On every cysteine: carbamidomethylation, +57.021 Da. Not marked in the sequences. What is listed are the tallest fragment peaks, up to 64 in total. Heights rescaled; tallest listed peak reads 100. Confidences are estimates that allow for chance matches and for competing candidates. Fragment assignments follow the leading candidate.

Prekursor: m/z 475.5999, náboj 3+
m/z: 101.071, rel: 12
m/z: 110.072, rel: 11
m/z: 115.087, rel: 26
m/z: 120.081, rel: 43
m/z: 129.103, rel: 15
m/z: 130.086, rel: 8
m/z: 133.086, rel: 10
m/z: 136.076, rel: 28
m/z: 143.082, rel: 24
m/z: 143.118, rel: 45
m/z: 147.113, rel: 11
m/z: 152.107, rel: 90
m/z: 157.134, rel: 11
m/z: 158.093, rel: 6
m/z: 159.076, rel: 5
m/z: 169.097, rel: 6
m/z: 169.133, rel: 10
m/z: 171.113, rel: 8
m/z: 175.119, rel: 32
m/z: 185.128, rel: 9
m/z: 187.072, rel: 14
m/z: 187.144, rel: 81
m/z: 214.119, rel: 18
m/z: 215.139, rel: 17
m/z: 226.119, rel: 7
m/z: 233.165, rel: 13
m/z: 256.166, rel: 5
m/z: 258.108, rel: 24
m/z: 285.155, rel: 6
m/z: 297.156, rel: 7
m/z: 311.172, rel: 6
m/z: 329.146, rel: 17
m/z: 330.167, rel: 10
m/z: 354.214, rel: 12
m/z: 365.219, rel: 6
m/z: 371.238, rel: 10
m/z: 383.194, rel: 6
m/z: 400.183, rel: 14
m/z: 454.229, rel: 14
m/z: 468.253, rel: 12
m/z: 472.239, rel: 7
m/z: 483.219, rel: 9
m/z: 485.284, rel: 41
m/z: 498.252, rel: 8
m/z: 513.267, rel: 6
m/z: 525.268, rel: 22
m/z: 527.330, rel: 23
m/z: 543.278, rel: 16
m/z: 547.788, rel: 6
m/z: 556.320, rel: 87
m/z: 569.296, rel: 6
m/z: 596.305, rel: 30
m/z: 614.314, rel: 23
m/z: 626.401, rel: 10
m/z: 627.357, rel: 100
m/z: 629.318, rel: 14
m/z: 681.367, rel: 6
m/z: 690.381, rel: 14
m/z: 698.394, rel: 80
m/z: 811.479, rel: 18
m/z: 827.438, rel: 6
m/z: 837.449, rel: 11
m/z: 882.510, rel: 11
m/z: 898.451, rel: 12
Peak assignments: y1 = 175.119, y2 = 371.238, y3 = 485.284, y4 = 556.320, y5 = 627.357, y6 = 698.394, y7 = 811.479, y8 = 882.510, b2 = 215.139, b3 = 330.167, b5 = 472.239, b6 = 543.278, b7 = 614.314, y1-NH3 = 158.093, y2-NH3 = 354.214, y3-NH3 = 468.253, y6-NH3 = 681.367, b4-H2O = 383.194, b5-H2O = 454.229, b6-H2O = 525.268, b7-H2O = 596.305, a2 = 187.144, int AA-CO = 115.087, int AA = 143.082, int AL-CO = 157.134, int DA-CO = 159.076, int AL = 185.128, int DA = 187.072, int AAA = 214.119, int AAL = 256.166, int DAA = 258.108, int AAAA = 285.155, int NK(cr) = 311.172, int DAAA = 329.146
First choice: TLDAAAALAAANK(cr)R, confident, 99%
Modifications: crotonylation on K13; Chemical formula: C61H105N19O20; Theoretical neutral mass: 1423.7783 Da; Precursor error: -0.3 ppm; Share of listed intensity explained: 63%; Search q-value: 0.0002; Neutral mass: 1423.778 Da

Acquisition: The sample analysed here came from Escherichia coli. Conditions of this sample: material: whole-cell protein; genotype: wild type; extract: crotonyl-lysine peptide enrichment. Protease: trypsin. MS2 spectra: HCD, acquired on Q Exactive.